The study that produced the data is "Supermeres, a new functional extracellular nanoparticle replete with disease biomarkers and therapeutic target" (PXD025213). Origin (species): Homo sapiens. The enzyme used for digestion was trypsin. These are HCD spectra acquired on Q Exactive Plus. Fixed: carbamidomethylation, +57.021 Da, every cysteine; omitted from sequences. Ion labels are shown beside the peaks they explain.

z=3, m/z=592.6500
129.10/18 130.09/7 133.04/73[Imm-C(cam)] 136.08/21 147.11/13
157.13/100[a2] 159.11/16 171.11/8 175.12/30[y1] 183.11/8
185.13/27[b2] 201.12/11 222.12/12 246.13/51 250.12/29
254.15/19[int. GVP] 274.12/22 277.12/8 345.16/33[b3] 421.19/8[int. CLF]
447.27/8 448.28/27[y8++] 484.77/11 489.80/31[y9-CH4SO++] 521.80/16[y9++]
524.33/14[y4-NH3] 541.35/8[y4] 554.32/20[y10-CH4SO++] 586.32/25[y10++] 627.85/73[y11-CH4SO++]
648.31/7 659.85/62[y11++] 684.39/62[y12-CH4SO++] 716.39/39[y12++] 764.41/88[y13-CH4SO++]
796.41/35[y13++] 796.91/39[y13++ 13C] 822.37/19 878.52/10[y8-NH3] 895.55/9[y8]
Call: ALCLFEM(ox)PTGVPLRR
Confidence: very strong, 99%
Matched intensity: 76%
Bond coverage: 8 of 14
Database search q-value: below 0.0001
Precursor neutral mass: 1774.928 Da